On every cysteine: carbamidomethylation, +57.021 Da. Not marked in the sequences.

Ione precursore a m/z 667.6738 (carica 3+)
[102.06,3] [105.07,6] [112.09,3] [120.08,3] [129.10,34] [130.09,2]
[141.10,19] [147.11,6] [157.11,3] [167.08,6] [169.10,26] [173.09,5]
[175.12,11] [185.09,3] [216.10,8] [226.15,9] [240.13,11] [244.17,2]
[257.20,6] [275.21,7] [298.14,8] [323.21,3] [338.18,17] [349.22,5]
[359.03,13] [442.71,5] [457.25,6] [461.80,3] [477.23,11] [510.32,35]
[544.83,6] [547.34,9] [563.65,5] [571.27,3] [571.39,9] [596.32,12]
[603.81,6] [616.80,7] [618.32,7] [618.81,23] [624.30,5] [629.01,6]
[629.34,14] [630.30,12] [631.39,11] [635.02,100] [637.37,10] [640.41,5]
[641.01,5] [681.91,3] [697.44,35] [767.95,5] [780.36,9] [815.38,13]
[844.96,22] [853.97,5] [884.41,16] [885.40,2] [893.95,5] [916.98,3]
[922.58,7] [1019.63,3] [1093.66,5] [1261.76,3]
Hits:
  RVGMADANS[+79.9663]PPKPLSKPR [fairly confident]
Modifications: phosphorylation on S9
Formula: C82H142N27O27PS
Theoretical neutral mass: 2000.0027 Da
Precursor error: -1.6 ppm
Share of listed intensity explained: 41%
From protein: DNA (cytosine-5)-methyltransferase 1 (DNMT1, P26358)
Location: 119-136
Precursor neutral mass: 2000.000 Da
Order not shown by the fragments: R1-D6, A7-N8, P11-K12, P13-P17
What each peak is:
R-NH3 immonium: 112.09
y1-H2O: 157.11
y1: 175.12
int. PPK: 323.21
y6^2: 349.22
b9-H3PO4^2: 442.71
y8^2: 461.80
y9^2: 510.32
y10-H3PO4^2: 544.83
b12-H3PO4^2: 603.81
b6: 630.30
parent-H3PO4^3: 635.02
y12-H3PO4^2: 637.37
y6: 697.44
b8: 815.38
b9-H3PO4: 884.41
y8: 922.58
y9: 1019.63

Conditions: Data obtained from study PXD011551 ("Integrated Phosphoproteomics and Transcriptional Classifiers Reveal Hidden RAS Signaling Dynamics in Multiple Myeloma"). Sample origin: Homo sapiens. Sample details: health: multiple myeloma; strain: AMO-1; extract: phosphopeptide enrichment (Fe3+-IMAC). Protein cleavage by trypsin. These are HCD spectra acquired on Q Exactive Plus.